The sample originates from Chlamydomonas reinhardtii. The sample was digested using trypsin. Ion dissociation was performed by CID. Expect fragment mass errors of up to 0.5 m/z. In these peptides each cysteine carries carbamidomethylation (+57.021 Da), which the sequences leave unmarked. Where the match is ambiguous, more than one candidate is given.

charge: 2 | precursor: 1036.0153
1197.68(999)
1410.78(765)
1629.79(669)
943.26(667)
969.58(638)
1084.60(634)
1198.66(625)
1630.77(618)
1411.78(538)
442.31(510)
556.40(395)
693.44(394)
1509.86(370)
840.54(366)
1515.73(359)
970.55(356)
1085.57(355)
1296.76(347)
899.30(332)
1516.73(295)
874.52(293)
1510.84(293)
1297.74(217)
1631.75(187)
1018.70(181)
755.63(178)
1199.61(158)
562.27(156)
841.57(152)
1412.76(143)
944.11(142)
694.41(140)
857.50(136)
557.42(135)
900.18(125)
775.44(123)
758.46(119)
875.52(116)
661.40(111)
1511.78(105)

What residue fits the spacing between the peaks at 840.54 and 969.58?
A residue mass of 129.04, that of glutamate (E), matches the observed gap of 129.04.

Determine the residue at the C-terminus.
R, arginine.

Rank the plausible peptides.
ADFEVVNVLDEFHNPGLR
Confidence: almost certain, 99%
Other candidates: none

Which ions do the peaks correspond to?
- 442.31: y(4)
- 556.40: y(5)
- 557.42: y(5) isotope
- 562.27: b(5)
- 661.40: b(6)
- 693.44: y(6)
- 694.41: y(6) isotope
- 755.63: y(13)++
- 758.46: b(7)-NH3
- 775.44: b(7)
- 840.54: y(7)
- 841.57: y(7) isotope
- 857.50: b(8)-NH3
- 874.52: b(8)
- 875.52: b(8) isotope
- 943.26: y(16)++
- 969.58: y(8)
- 970.55: y(8) isotope
- 1084.60: y(9)
- 1085.57: y(9) isotope
- 1197.68: y(10)
- 1198.66: y(10) isotope
- 1296.76: y(11)
- 1297.74: y(11) isotope
- 1410.78: y(12)
- 1411.78: y(12) isotope
- 1509.86: y(13)
- 1510.84: y(13) isotope
- 1515.73: b(13)
- 1516.73: b(13) isotope
- 1629.79: b(14)
- 1630.77: b(14) isotope

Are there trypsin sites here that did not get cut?
No site was missed.

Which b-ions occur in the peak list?
b5, b6, b7, b8, b13 and b14.

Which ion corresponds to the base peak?
Ion y(10) is the peak at m/z 1197.68: the last 10 residues (LDEFHNPGLR), charge 1+.

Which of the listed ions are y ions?
y4, y5, y6, y7, y8, y9, y10, y11, y12, y13 and y16.